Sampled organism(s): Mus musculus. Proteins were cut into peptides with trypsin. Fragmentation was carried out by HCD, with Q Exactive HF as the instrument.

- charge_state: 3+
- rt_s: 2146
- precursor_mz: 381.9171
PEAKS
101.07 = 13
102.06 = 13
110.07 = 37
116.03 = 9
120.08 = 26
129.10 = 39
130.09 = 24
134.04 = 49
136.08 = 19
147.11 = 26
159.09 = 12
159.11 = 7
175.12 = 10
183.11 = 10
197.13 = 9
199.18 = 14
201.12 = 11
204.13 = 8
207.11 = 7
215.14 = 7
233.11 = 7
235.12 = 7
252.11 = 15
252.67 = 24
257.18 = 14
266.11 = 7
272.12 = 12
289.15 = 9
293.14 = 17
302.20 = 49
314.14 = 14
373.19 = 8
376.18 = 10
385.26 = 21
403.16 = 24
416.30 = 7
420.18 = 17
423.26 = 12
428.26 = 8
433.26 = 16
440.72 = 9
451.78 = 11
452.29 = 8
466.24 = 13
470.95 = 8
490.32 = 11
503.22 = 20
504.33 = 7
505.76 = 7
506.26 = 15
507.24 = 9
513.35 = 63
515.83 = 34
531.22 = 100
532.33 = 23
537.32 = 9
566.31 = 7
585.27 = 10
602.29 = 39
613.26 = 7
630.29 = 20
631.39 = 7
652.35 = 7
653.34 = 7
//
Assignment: LYRVVPIRK
Certainty: 0.99
Modified residues: none | Elemental formula: C54H94N16O11 | Precursor mass error: +0.6 ppm | Share of listed intensity explained: 26% | Cleavages seen: 6 of 8 | Observed mass: 1142.729 Da | Residues the ladder does not order: Y2-R3, I7-R8
Assignments: y1-H2O at 129.10; y1-NH3 at 130.09; imm. Y at 136.08; y1 at 147.11; y4^2+ at 257.18; y3 at 416.30; b3 at 433.26; b8-H2O^2+ at 490.32; a4 at 504.33; y4 at 513.35; y8^2+ at 515.83; b4 at 532.33; b5 at 631.39